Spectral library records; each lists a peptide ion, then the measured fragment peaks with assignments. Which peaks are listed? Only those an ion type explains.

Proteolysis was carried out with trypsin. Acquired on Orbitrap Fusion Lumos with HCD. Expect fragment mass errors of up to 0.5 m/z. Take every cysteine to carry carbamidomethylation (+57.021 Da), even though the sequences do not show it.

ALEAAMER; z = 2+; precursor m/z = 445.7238
157.10 (0.549) [a2], 175.13 (0.102) [y1], 185.10 (0.232) [b2], 253.85 (0.036) [y4(2+)]
287.17 (0.036) [y2-17], 304.19 (0.069) [y2], 314.23 (0.069) [b3], 385.23 (0.024) [b4]
418.32 (0.036) [y3-17], 435.26 (0.103) [y3], 436.38 (0.037) [y3 13C], 506.30 (0.247) [y4]
507.34 (0.058) [y4 13C], 560.32 (0.024) [y5-17], 577.31 (0.540) [y5], 578.27 (0.167) [y5 13C]
688.36 (0.117) [y6-18 or a7], 706.38 (1.000) [y6], 707.33 (0.402) [y6 13C], 819.47 (0.037) [y7]
820.44 (0.018) [y7 13C]
Match confidence: confident